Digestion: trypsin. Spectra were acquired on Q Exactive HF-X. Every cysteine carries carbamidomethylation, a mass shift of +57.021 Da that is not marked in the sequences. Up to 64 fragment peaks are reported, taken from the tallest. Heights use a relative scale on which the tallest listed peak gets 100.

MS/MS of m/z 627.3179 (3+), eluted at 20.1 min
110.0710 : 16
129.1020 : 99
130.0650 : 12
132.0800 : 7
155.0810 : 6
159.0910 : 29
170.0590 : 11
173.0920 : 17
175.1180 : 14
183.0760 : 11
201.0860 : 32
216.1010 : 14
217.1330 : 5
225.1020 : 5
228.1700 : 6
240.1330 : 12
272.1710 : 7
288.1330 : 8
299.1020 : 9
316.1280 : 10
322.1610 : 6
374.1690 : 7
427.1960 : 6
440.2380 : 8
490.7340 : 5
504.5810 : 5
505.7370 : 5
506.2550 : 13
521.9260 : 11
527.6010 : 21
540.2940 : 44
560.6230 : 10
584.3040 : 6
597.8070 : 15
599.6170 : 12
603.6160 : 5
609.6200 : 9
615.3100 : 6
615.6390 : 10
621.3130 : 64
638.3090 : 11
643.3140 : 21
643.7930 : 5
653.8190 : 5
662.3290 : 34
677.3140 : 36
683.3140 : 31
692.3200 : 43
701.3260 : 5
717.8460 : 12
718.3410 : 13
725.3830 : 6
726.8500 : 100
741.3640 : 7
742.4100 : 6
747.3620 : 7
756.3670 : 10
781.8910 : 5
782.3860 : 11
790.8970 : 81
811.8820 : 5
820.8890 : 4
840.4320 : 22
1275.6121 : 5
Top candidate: EAVKEEDSIHWQRPR
Posterior probability: 99%
Monoisotopic mass: 1878.9337 Da | Error: -0.9 ppm | Cleavages seen: 10 of 14 | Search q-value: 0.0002 | Precursor neutral mass: 1878.932 Da | Residues the ladder does not order: K4-E5, S8-I9, W11-R13
Fragment annotation: 110.0710 -> immonium H, 159.0910 -> immonium W, 173.0920 -> a2, 175.1180 -> y1, 183.0760 -> b2-H2O, 201.0860 -> b2, 228.1700 -> int(VK), 272.1710 -> y2, 440.2380 -> y6²⁺, 527.6010 -> y12³⁺, 540.2940 -> y8²⁺, 560.6230 -> y13³⁺, 584.3040 -> y14³⁺, 597.8070 -> y9²⁺, 621.3130 -> parent-H2O³⁺, 662.3290 -> y10²⁺, 725.3830 -> y5-NH3, 742.4100 -> y5, 781.8910 -> y12-H2O²⁺, 782.3860 -> y12-NH3²⁺, 790.8970 -> y12²⁺, 840.4320 -> y13²⁺